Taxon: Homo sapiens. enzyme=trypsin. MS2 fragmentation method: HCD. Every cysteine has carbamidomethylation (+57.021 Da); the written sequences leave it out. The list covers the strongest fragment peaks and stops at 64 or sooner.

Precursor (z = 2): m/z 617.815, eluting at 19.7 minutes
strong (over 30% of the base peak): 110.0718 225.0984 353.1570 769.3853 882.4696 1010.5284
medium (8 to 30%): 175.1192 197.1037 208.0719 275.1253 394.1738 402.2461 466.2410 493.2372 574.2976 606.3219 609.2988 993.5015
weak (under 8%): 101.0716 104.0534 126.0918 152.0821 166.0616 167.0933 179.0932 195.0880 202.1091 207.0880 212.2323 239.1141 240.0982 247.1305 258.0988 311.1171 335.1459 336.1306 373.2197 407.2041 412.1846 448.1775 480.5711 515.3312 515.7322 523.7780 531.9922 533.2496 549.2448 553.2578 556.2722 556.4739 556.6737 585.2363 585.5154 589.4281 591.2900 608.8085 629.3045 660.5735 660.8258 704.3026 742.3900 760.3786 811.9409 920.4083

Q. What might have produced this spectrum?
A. SHQLYLGSSSR (almost certain)

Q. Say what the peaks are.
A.
101.07 imm. Q
110.07 imm. H
175.12 y1
197.10 a2
207.09 b2-H2O
225.10 b2
335.15 b3-H2O
336.13 b3-NH3
353.16 b3
466.24 b4
493.24 y5
574.30 y10++
606.32 y6
608.81 prec-H2O++
609.30 prec-NH3++
629.30 b5
742.39 b6
769.39 y7
882.47 y8
993.50 y9-NH3
1010.53 y9

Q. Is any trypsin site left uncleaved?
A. None present.